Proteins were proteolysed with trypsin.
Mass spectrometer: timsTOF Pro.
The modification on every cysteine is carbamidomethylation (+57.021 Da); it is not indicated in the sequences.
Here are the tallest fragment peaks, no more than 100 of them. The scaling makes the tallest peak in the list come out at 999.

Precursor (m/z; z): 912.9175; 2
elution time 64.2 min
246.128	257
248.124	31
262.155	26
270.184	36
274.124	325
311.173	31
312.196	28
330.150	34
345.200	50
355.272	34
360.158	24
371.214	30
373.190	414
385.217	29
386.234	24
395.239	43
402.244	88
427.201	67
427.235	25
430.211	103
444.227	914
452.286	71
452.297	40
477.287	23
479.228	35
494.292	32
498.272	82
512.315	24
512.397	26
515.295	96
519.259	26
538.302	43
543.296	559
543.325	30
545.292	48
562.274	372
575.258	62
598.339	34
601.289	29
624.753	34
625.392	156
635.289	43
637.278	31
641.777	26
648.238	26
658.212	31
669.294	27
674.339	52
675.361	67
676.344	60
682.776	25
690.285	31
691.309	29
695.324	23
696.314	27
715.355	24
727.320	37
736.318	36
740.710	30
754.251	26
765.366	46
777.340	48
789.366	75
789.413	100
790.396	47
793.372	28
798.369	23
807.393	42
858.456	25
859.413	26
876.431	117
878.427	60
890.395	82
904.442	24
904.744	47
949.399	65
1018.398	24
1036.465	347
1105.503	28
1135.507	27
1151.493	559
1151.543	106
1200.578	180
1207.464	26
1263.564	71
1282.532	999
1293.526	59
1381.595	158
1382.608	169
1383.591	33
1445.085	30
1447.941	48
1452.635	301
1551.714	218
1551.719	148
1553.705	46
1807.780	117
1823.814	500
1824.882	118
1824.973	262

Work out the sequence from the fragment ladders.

The precursor has m/z 912.9175 and charge 2+, which gives a neutral mass of 1823.820 Da.

y ladder from the C-terminus, baseline water + proton = 19.018:
y ion 402.244: +383.226 = a stretch that the mass alone does not identify
y ion 562.274: +160.030 = C(+57.02)
y ion 675.361: +113.087 = L/I
y ion 789.413: +114.052 = N
y ion 876.431: +87.018 = S
y ion 1036.465: +160.034 = C(+57.02)
y ion 1151.493: +115.028 = D
y ion 1282.532: +131.039 = M
y ion 1381.595: +99.063 = V
y ion 1452.635: +71.040 = A
y ion 1551.714: +99.079 = V
Remainder from the last y ion to MH+: 273.11 = a gap that could be C(+57.02) + L/I, or S + W

b series from the N-terminal end, starting value H+ (1.007):
b2 274.124: +273.117 = a gap that could be C(+57.02) + L/I, or S + W
b3 373.190: +99.066 = V
b4 444.227: +71.037 = A
b5 543.296: +99.069 = V
b6 674.339: +131.043 = M
b7 789.366: +115.027 = D
b8 949.399: +160.033 = C(+57.02)
b ion 1263.564: +314.165 = a gap that could be K + W

These singly charged ions give only part of the sequence: [273.117 Da]VAVMDCSNLC[383.226 Da]. L is written for L/I.

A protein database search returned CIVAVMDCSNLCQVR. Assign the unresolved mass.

C[Carbamidomethyl]I accounts for the 273.117 gap (calc. 273.115).
QVR accounts for the 383.226 gap (calc. 383.228).
Its calculated mass is 1823.815 Da, and the precursor gives 1823.820.

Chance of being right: 99%
Identified fragments:
1282.532  y10
444.227  b4
543.296  b5
1151.493  y9
373.190  b3
562.274  y4
1036.465  y8
274.124  b2
1452.635  y12
246.128  a2
1551.714  y13
1382.608  y11 isotope
1381.595  y11
876.431  y7
430.211  y7-NH3²⁺
789.413  y6
402.244  y3
789.366  b7
1263.564  b11
675.361  y5
949.399  b8
674.339  b6
345.200  a3
385.217  y3-NH3
691.309  y11²⁺
641.777  y10²⁺
859.413  y7-NH3
1018.398  b9-H2O